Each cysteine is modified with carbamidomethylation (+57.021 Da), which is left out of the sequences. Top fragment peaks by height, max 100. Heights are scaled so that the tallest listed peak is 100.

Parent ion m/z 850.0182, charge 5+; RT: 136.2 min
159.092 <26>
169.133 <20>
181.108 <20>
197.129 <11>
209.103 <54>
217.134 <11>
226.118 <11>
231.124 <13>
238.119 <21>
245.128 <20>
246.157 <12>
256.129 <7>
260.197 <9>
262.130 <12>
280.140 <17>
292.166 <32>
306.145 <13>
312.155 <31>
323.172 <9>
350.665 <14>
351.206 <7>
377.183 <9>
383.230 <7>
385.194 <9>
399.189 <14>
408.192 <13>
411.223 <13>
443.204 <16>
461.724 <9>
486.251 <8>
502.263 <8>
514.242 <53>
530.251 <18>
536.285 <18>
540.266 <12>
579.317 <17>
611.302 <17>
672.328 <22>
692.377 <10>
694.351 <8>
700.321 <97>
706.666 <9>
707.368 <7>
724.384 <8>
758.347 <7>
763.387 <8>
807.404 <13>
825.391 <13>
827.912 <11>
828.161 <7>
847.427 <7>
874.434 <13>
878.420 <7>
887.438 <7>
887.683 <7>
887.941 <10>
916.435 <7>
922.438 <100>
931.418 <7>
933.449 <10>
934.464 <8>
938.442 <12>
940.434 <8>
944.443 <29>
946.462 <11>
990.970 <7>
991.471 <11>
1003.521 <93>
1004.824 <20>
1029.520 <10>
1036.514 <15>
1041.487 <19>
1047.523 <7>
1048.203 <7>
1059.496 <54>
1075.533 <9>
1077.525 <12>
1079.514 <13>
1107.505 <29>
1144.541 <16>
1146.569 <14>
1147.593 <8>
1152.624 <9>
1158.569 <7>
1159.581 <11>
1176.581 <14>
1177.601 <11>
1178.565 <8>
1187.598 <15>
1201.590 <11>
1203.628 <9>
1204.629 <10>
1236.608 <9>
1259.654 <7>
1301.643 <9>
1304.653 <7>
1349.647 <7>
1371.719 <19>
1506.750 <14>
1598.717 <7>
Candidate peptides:
- HAAYAWPFYKPVDVEALGLHDYCDIIK[+14.0157]HPMDMSTIK	strong
Formula: C196H289N47O53S3
Theoretical neutral mass: 4245.0526 Da
Precursor mass error: +0.5 ppm
Intensity explained: 61%
Taxon: Homo sapiens
Measured neutral mass: 4245.055 Da
Order not fixed by the main ion series: H1-A2, K10-E15, A16-L17, G18-L19, Y22-D24, I25-K27, M32-T34, I35-K36
Peaks accounted for: y8 (922.438) | b6 (700.321) | y9 (1059.496) | b2 (209.103) | b5 (514.242) | int(YK) (292.166) | int(PVD) (312.155) | b8 (944.443) | b9 (1107.505) | imm W (159.092) | a6 (672.328) | int(PV-CO) (169.133) | a2 (181.108) | int(PF) (245.128) | y9-H2O (1041.487) | int(PFYK) (536.285) | y9 2+ (530.251) | y5 (579.317) | int(PVDVEA) (611.302) | b3 (280.140) | y19 2+ (1144.541) | b4 (443.204) | b7 2+ (399.189) | b6 2+ (350.665) | int(AAY) (306.145) | int(PVDV) (411.223) | y7 (825.391) | int(PFY) (408.192) | a9 (1079.514) | int(PVDVE) (540.266) | b3-H2O (262.130) | y16 2+ isotope (991.471) | int(PV) (197.129) | int(PF-CO) (217.134) | y15 2+ (933.449) | b15 2+ (887.941) | y8 2+ (461.724) | y2 (260.197) | int(AAYA) (377.183) | y17 3+ (706.666) | y21 2+ (1236.608) | y6 (694.351) | y13-NH3 2+ (763.387) | b24 3+ (940.434) | y16 2+ (990.970)

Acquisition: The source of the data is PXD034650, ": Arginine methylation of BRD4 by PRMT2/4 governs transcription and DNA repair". The sample comes from Homo sapiens. Sample conditions: strain: HEK293T; material: Myc-BRD4 immunoprecipitate gel band; genotype: overexpression of Myc-BRD4. Peptides were produced with trypsin as the protease. Acquisition: HCD on Orbitrap Fusion Lumos.